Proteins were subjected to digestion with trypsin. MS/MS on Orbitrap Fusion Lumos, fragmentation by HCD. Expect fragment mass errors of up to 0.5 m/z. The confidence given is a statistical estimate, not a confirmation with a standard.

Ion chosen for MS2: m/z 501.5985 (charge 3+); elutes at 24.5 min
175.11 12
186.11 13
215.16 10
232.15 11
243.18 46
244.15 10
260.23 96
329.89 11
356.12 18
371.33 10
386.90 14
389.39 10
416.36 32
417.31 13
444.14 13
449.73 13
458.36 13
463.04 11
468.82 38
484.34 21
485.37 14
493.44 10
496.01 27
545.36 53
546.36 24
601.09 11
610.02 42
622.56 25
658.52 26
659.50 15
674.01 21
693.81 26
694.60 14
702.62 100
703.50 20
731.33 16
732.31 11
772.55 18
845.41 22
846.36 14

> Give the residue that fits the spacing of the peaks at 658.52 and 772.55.
Taking the difference yields 114.03, in agreement with asparagine (N), residue mass 114.04.

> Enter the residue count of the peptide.
13 residues long.

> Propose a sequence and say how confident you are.
* VGKDDTDNLEIRK | firm, 99%

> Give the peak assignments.
416.36,y3
545.36,y4
658.52,y5
329.89,y5++
772.55,y6
386.90,y6++
610.02,y10++
674.01,y11++
702.62,y12++
468.82,y12+++
731.33,b7
845.41,b8
601.09,b11++ or y10-H2O++
546.36,y4 13C
846.36,b8 13C

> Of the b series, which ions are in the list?
b7 and b8.

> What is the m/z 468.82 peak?
m/z 468.82 is labelled y12+++, which refers to the last 12 residues (GKDDTDNLEIRK), charge 3+.

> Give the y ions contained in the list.
y3, y4, y5, y6, y10, y11 and y12.